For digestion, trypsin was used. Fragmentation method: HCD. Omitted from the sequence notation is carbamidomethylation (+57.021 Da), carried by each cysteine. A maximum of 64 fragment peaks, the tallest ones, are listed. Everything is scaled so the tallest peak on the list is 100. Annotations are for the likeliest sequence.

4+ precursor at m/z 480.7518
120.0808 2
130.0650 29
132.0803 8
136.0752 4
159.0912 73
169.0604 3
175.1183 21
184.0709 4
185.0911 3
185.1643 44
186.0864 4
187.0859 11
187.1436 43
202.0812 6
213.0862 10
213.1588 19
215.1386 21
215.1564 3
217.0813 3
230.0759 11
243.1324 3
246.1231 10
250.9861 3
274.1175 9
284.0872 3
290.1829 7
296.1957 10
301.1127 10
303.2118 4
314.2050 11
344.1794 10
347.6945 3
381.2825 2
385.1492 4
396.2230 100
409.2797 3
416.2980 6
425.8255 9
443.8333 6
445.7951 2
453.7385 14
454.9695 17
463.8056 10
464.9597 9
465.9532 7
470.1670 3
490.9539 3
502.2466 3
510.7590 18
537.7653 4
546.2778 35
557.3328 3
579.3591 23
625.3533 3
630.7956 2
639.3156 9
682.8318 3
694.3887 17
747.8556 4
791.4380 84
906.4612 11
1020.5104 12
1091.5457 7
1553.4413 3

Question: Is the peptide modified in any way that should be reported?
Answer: None to report.

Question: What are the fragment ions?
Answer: y(1) (175.1183); y(2) (303.2118); y(3) (416.2980); y(4) (579.3591); y(4)++ (290.1829); y(5) (694.3887); y(5)++ (347.6945); y(6) (791.4380); y(6)++ (396.2230); y(7) (906.4612); y(7)++ (453.7385); y(8) (1020.5104); y(8)++ (510.7590); y(9) (1091.5457); y(9)++ (546.2778); y(10)++ (639.3156); y(11)++ (682.8318); b(2) (213.1588); b(3) (314.2050); y(8)-NH3++ (502.2466); y(9)-NH3++ (537.7653); y(10)-NH3++ (630.7956); b(3)-H2O (296.1957); b(4)-H2O (409.2797); b(6)-H2O (625.3533); a(2) (185.1643); DP-CO internal (185.0911); AN internal (186.0864); TL-CO internal (187.1436); ND-CO internal (202.0812); DP internal (213.0862); TL internal (215.1386); ES internal (217.0813); ND internal (230.0759); LE internal (243.1324); SW-CO internal (246.1231); SW internal (274.1175); AND internal (301.1127); TLE internal (344.1794); imm(Y) (136.0752); imm(W) (159.0912)

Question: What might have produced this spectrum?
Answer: {"LVTLESWANDPDYLKR": "99%"}

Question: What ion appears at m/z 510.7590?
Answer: Ion y(8)++ is the peak at m/z 510.7590: the last 8 residues (NDPDYLKR), charge 2+.

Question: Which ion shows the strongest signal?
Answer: At m/z 396.2230 the ion is y(6)++, which denotes the last 6 residues (PDYLKR), charge 2+.

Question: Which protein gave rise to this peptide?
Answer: RING finger and SPRY domain-containing protein 1 (RSPRY1, Q96DX4), residues 272 to 287.